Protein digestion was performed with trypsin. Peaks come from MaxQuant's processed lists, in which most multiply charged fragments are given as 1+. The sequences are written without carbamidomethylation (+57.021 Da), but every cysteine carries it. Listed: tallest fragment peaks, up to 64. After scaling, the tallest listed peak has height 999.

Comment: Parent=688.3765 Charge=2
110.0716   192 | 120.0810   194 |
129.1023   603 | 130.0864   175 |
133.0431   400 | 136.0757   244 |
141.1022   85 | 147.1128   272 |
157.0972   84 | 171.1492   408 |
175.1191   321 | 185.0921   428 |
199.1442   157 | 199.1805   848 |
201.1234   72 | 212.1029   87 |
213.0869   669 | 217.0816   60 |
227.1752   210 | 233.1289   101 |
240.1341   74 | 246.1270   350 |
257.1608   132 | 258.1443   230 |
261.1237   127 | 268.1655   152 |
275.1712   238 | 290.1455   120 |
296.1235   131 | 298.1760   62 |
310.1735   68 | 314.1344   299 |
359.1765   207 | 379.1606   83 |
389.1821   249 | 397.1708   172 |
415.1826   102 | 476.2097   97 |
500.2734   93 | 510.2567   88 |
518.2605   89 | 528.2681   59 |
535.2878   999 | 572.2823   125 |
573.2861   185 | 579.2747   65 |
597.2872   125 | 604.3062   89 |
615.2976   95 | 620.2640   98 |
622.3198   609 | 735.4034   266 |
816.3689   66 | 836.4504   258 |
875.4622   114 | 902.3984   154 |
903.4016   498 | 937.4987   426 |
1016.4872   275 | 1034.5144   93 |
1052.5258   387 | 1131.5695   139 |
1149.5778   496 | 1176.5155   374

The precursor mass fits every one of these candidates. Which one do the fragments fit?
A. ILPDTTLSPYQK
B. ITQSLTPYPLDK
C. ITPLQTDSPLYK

Option A. Totals of matched b and y ions: 10 for A, 1 for B and 2 for C.

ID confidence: very high, 99%
Assigned peaks: [(147.11, "y1 +K"), (275.17, "y2 +Q"), (535.29, "y4 +PY"), (622.32, "y5 +S"), (735.40, "y6 +L"), (836.45, "y7 +T"), (937.50, "y8 +T"), (1052.53, "y9 +D"), (1149.58, "y10 +P"), (227.18, "b2 +IL"), (129.10, "y1-H2O"), (130.09, "y1-NH3"), (257.16, "y2-H2O"), (258.14, "y2-NH3"), (518.26, "y4-NH3"), (604.31, "y5-H2O"), (1034.51, "y9-H2O"), (1131.57, "y10-H2O"), (199.18, "a2"), (157.10, "int(SP-CO)"), (185.09, "int(SP)"), (201.12, "int(LS)"), (213.09, "int(PD)"), (217.08, "int(DT)"), (233.13, "int(PY-CO)"), (261.12, "int(PY)"), (296.12, "int(PDT-H2O)"), (298.18, "int(LSP)"), (314.13, "int(PDT)"), (389.18, "int(PYQ)"), (415.18, "int(PDTT)"), (528.27, "int(PDTTL)"), (615.30, "int(PDTTLS)"), (136.08, "Y immonium")]